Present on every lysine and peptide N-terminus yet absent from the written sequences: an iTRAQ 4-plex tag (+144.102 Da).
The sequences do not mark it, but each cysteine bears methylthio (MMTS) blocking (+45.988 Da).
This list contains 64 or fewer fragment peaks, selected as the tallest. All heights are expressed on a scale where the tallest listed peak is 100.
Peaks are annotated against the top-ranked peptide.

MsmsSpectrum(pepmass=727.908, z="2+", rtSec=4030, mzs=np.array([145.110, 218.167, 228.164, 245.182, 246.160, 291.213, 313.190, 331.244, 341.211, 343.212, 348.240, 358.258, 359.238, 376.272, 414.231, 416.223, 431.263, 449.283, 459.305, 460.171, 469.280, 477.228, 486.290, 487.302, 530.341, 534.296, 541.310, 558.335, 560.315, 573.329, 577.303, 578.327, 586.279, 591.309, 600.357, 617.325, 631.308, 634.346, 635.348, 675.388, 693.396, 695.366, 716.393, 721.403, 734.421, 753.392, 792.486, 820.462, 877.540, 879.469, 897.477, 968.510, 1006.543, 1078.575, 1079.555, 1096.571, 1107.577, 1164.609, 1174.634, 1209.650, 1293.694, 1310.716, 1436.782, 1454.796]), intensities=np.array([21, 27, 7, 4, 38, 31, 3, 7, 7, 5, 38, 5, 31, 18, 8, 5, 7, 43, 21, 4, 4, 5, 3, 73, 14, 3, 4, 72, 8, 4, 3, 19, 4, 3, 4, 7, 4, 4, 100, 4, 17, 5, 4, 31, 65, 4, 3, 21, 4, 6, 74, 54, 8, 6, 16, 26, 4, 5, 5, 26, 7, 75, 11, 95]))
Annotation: 145.110 (tag ion); 246.160 (b_1); 291.213 (y_1); 331.244 (a_2); 348.240 (y_2); 359.238 (b_2); 449.283 (y_3); 459.305 (a_3); 487.302 (b_3); 530.341 (a_4); 541.310 (b_4-NH3); 558.335 (b_4); 560.315 (y_4-H2O); 578.327 (y_4); 635.348 (y_5); 716.393 (y_6-H2O); 721.403 (b_5); 734.421 (y_6); 820.462 (b_6); 879.469 (y_7-H2O); 897.477 (y_7); 968.510 (y_8); 1006.543 (b_8); 1078.575 (y_9-H2O); 1079.555 (y_9-NH3); 1096.571 (y_9); 1107.577 (b_9); 1164.609 (b_10); 1209.650 (y_10)
Interpretation: TLQAYVGETGK
Est. probability: 0.99
Close rivals: none found
Molecular formula: C59[13C]6H107N15[15N]2O20
Calculated mass: 1453.8020 Da
Explained intensity: 70%
Cleavages seen: 10 of 10
Protein: Small ribosomal subunit protein bS18 (rpsR, A0A2W1K2J1)
Protein positions: 47-57
Measured neutral mass: 1453.801 Da

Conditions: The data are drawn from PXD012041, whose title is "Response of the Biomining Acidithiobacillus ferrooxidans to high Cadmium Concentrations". The sample material stems from Acidithiobacillus ferrooxidans ATCC 53993. Conditions of this sample: strain: ATCC 53993; material: cells; itraq mix: control (114), adapted to 100 mM CdSO4 (115), 60 min shock in 75 mM CdSO4 (116). Proteins were digested with trypsin. Run on TripleTOF 5600.